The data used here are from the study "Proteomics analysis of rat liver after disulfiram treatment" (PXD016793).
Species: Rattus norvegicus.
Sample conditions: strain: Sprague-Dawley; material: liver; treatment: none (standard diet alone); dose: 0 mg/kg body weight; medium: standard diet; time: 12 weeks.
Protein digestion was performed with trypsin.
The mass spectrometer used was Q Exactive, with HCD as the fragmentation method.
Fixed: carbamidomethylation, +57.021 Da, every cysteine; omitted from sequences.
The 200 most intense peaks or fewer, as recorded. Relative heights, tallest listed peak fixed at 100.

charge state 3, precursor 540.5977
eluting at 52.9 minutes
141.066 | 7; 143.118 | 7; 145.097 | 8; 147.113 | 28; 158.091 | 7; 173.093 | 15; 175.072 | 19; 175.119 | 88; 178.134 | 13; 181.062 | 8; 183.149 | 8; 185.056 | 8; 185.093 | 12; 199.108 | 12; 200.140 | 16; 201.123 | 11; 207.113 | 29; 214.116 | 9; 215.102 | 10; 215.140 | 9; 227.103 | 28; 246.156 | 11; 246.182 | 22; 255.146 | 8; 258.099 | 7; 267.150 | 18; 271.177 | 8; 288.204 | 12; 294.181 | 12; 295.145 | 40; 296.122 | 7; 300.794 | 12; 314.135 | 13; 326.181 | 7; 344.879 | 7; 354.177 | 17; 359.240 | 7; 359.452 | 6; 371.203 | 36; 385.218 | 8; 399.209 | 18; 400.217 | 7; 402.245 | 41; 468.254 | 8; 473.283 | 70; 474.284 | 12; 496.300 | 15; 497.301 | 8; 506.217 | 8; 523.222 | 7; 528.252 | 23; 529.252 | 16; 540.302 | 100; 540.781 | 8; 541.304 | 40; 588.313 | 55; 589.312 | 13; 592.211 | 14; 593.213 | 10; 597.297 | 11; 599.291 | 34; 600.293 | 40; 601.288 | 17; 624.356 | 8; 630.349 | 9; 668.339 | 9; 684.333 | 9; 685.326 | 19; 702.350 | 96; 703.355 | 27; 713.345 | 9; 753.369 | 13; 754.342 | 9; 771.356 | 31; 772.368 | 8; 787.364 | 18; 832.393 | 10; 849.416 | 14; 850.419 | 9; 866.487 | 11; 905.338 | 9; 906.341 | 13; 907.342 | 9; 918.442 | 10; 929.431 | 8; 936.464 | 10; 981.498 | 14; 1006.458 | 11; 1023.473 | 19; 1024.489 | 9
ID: AKGNPESSFNDANLR
Reliability: very strong
PTMs: none; Precursor error: +0.8 ppm; Share of listed intensity explained: 47%; From protein: Cytochrome P450 2D3 (Cyp2d3, P12938); Species: Rattus norvegicus
Assigned peaks: 175.119 [y1 +R] | 288.204 [y2 +L] | 402.245 [y3 +N] | 473.283 [y4 +A] | 588.313 [y5 +D] | 702.350 [y6 +N] | 849.416 [y7 +F] | 936.464 [y8 +S] | 1023.473 [y9 +S] | 200.140 [b2 +AK] | 371.203 [b4 +GN] | 468.254 [b5 +P] | 597.297 [b6 +E] | 684.333 [b7 +S] | 771.356 [b8 +S] | 918.442 [b9 +F] | 158.091 [y1-NH3] | 271.177 [y2-NH3] | 385.218 [y3-NH3] | 685.326 [y6-NH3] | 832.393 [y7-NH3] | 1006.458 [y9-NH3] | 354.177 [b4-NH3] | 754.342 [b8-NH3] | 175.072 [internal SS] | 199.108 [internal PE-CO] | 227.103 [internal PE] | 296.122 [internal PES-H2O] | 314.135 [internal PES] | 474.284 [y4 isotope] | 589.312 [y5 isotope] | 703.355 [y6 isotope] | 850.419 [y7 isotope]